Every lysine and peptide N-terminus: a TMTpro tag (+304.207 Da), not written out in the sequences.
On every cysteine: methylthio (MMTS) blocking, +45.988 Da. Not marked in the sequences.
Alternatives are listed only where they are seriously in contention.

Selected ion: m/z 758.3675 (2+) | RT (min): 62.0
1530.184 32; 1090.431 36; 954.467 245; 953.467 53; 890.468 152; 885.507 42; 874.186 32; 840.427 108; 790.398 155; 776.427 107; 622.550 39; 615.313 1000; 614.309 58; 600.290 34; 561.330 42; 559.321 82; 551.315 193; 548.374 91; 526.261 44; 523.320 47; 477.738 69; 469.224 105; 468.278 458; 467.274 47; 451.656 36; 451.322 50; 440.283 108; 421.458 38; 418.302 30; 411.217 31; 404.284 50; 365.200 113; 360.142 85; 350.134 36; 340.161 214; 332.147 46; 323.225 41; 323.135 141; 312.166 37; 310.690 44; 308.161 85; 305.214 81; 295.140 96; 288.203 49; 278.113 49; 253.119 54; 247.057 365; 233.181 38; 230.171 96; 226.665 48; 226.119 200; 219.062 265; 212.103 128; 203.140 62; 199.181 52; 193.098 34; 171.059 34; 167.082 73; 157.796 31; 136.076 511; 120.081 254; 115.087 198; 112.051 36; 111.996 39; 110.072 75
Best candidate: YM[Oxidation]PQNPCIIA, almost certain, 99%
Formula: C60[13C]7H107N13[15N]2O18S3
Precursor mass error: -3.4 ppm
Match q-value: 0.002
Protein: Histone-binding protein RBBP4 (RBBP4, Q09028)
Protein positions: 132-141
Precursor neutral mass: 1514.720 Da
Residues whose order the peaks leave open: P3-Q4, P6-I8, I9-A10
Ions assigned: 615.313 -> b2, 136.076 -> imm(Y), 468.278 -> b1, 954.467 -> b5, 340.161 -> internal-PQN, 551.315 -> b2-CH4SO, 890.468 -> b5-CH4SO, 840.427 -> b4, 440.283 -> a1, 776.427 -> b4-CH4SO, 360.142 -> internal-PCI, 305.214 -> tag ion, 203.140 -> y2

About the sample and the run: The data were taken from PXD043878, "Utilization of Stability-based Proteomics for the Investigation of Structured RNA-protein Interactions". Species sampled: Homo sapiens. Sample conditions: strain: LNCaP; material: nuclear lysate. Digestion of the proteins employed trypsin. Tandem mass spectra were obtained on Orbitrap Exploris 480 by means of HCD fragmentation.